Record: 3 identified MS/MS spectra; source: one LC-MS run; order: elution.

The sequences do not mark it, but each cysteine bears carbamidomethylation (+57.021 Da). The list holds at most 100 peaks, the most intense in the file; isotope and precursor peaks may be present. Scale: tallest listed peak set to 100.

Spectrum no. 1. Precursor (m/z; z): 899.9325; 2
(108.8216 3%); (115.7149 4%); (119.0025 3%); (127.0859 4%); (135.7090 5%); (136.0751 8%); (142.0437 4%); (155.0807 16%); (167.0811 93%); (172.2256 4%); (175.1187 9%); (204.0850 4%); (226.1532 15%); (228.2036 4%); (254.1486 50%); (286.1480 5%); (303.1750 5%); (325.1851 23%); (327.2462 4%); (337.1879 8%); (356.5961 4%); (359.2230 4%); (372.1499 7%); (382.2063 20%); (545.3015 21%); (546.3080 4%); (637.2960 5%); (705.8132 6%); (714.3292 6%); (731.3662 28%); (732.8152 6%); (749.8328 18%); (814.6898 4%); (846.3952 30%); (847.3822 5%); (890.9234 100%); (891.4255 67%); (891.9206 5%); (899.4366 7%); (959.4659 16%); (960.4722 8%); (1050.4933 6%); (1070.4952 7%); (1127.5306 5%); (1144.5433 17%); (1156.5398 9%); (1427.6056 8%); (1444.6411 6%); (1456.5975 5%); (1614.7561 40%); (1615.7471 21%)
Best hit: (ac)-AAVAGQDGQIDADELQR [near certain, 99%]
Intensity explained: 71%
Observed mass: 1797.850 Da
Fragment annotation:
b2-H2O	167.0811
y1	175.1187
y2-NH3	286.1480
y2	303.1750
b4-H2O	337.1879
internal AGQD	372.1499
y4	545.3015
y4 13C	546.3080
b7-H2O	637.2960
y6-NH3	714.3292
y6	731.3662
y14-NH3²⁺	749.8328
y7	846.3952
p-H2O²⁺	890.9234
p-H2O²⁺ 13C	891.4255
p-H2O²⁺ 13C2	891.9206
y8	959.4659
y8 13C	960.4722
b11-H2O	1050.4933
y9-NH3	1070.4952
y10-NH3	1127.5306
y10	1144.5433
y13-NH3	1427.6056
y13	1444.6411
y15	1614.7561
y15 13C	1615.7471

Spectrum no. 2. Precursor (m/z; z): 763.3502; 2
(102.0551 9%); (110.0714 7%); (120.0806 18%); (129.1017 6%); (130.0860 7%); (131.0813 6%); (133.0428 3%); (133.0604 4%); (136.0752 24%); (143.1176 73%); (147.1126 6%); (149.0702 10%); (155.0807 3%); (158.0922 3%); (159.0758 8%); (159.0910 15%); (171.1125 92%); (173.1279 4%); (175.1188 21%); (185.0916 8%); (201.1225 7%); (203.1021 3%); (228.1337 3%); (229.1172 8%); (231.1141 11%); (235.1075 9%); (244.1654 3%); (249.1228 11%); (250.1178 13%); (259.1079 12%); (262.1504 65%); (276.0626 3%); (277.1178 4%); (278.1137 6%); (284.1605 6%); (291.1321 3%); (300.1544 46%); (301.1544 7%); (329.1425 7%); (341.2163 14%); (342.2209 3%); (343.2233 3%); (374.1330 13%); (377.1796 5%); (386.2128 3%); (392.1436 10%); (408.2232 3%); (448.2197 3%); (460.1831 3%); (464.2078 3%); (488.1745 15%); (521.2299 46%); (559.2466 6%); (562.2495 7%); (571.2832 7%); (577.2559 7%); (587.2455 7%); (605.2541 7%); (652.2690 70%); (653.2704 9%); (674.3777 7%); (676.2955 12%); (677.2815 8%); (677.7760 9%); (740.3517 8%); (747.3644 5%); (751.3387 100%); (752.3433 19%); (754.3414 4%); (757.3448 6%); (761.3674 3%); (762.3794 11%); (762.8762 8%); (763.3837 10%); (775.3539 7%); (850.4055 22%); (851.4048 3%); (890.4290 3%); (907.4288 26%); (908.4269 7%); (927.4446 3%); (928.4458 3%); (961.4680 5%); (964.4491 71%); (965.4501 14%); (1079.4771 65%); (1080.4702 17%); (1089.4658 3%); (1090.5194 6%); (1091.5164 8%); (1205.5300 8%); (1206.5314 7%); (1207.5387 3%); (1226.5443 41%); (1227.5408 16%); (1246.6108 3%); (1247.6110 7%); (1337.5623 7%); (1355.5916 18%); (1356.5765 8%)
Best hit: AVEFDGGVVMGSDSR [near certain, 99%]
Intensity explained: 71%
Observed mass: 1524.686 Da
Fragment annotation:
imm. E	102.0551
imm. F	120.0806
a2	143.1176
y1-NH3	158.0922
b2	171.1125
y1	175.1188
internal VE-CO	201.1225
internal VE	229.1172
internal VM	231.1141
internal EF-CO	249.1228
internal EF-H2O	259.1079
y2	262.1504
internal EF	277.1178
b3	300.1544
b3 13C	301.1544
internal DGGV	329.1425
internal EFD-H2O	374.1330
y3	377.1796
internal EFD	392.1436
y4	464.2078
y5	521.2299
b5	562.2495
y6	652.2690
y6 13C	653.2704
b7	676.2955
a8	747.3644
y7	751.3387
y7 13C	752.3433
p-H2O²⁺	754.3414
b8-H2O	757.3448
b8	775.3539
y8	850.4055
y8 13C	851.4048
y9	907.4288
y9 13C	908.4269
y10	964.4491
y10 13C	965.4501
y11	1079.4771
y12	1226.5443
y12 13C	1227.5408
y13	1355.5916

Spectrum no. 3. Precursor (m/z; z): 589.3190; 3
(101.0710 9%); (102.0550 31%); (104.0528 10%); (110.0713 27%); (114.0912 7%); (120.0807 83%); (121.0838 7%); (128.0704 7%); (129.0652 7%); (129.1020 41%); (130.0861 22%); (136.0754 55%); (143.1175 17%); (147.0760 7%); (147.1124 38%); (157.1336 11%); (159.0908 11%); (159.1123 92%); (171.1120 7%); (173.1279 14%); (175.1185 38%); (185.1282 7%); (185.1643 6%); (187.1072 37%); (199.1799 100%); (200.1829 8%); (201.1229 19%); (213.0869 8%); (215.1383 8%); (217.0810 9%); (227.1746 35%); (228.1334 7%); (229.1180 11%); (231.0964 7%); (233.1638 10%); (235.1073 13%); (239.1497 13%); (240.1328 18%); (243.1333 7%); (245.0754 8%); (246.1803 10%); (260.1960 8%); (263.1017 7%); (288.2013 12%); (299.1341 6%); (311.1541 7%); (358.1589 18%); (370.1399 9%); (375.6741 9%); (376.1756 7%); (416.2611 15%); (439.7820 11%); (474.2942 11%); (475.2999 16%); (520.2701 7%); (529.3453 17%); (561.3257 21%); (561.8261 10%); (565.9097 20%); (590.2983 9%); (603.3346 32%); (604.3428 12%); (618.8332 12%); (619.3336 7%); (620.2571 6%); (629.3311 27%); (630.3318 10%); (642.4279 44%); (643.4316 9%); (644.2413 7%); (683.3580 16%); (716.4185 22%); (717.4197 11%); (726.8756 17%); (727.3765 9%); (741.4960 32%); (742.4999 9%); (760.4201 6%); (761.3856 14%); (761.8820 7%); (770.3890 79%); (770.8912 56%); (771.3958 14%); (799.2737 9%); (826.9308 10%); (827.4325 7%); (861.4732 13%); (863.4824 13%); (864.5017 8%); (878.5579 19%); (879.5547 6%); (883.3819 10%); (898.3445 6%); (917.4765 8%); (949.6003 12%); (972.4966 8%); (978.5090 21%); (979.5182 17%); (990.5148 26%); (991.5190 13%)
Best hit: LLSSEDGDAHVLLQLR [near certain, 99%]
Intensity explained: 41%
Observed mass: 1764.935 Da
Fragment annotation:
imm. Q	101.0710
imm. E	102.0550
imm. H	110.0713
y1	175.1185
a2	199.1799
a2 13C	200.1829
b2	227.1746
y2	288.2013
y3	416.2611
y7²⁺	439.7820
y8²⁺	475.2999
y4	529.3453
y10²⁺	561.3257
y10²⁺ 13C	561.8261
y11²⁺	618.8332
y11²⁺ 13C	619.3336
y5	642.4279
y5 13C	643.4316
y12²⁺	683.3580
y13²⁺	726.8756
y13²⁺ 13C	727.3765
y6	741.4960
y6 13C	742.4999
y14-H2O²⁺	761.3856
y14-H2O²⁺ 13C	761.8820
y14²⁺	770.3890
y14²⁺ 13C	770.8912
y14²⁺ 13C2	771.3958
y15²⁺	826.9308
y15²⁺ 13C	827.4325
y7	878.5579
y7 13C	879.5547
y8	949.6003

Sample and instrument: Species of origin: Homo sapiens. Fragmentation technique: HCD.